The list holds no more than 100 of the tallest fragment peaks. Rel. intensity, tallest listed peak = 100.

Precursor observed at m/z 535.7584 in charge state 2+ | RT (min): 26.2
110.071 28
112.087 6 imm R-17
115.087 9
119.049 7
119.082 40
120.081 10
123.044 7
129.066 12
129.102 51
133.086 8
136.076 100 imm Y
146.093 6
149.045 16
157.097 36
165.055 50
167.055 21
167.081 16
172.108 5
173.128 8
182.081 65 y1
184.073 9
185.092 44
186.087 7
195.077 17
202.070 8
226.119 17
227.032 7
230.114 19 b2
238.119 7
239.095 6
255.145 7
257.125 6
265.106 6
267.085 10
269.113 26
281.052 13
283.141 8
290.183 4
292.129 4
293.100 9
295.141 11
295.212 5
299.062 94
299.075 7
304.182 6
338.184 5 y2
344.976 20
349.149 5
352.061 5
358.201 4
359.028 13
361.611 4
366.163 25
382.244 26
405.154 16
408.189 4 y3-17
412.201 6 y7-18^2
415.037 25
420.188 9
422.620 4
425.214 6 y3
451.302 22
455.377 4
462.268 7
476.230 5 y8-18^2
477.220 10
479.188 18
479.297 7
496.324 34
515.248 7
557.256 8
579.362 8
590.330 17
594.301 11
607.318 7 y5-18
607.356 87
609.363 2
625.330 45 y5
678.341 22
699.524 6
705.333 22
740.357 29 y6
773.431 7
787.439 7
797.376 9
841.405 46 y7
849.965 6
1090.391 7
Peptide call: TQTDSISRY
ID confidence: 99%
Modifications: none
Chemical formula: C44H71N13O18
Error: -1.6 ppm
Explained intensity: 23%
Backbone bonds with an ion: 6 of 8
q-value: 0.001
Species: Homo sapiens
Order taken from the database: T1-Q2, S5-I6

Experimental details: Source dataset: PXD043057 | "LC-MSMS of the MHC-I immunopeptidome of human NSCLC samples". The sample under study is from Homo sapiens. Frozen tumor tissue homogenized in CHAPS lysis buffer; MHC I complexes immunoprecipitated with W6/32 antibody beads, acid-eluted, peptides desalted on C18 stage tips; label-free nanoLC-MS/MS (C18, positive mode) on Q Exactive HF or Orbitrap Exploris 480. Sample conditions: material: lung tumor tissue; clinical group: non-small cell lung carcinoma; extract: MHC class I immunoprecipitation (W6/32), eluted peptides. No protease was used to prepare these peptides.